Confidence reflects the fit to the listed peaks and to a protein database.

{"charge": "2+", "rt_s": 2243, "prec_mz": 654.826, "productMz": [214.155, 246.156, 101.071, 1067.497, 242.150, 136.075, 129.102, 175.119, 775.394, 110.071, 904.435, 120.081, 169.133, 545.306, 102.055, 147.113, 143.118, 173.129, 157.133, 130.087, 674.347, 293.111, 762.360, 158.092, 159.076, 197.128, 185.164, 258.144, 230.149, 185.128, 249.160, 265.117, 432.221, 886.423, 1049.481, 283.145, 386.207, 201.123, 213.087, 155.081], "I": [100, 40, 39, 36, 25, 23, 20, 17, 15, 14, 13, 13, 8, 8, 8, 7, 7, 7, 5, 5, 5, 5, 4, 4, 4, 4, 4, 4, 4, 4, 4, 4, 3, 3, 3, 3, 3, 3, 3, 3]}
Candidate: (cam)-ALYETELADAR
Conf.: likely, 65%
Competing matches: none close
Precursor neutral mass: 1307.637 Da
What each peak is:
y1: 175.119
y2: 246.156
y4: 432.221
y5: 545.306
y6: 674.347
y7: 775.394
y8: 904.435
y9: 1067.497
b2: 242.150
y1-NH3: 158.092
y8-H2O: 886.423
y9-H2O: 1049.481
a1: 101.071
a2: 214.155
internal-LA-CO: 157.133
internal-LA: 185.128
internal-YE-CO: 265.117
internal-YE: 293.111
imm(E): 102.055
imm(Y): 136.075

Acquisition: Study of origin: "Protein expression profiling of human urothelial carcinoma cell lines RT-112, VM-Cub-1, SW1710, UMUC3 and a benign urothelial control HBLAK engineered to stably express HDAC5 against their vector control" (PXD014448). The sample analysed here came from Homo sapiens. Sample details: strain: RT-112; material: cultured cells; genotype: HDAC5 overexpression (lentiviral); health: urothelial carcinoma; medium: DMEM GlutaMAX with 10% fetal calf serum. The digestion used trypsin. The mass spectrometer used was Q Exactive, with HCD as the fragmentation method.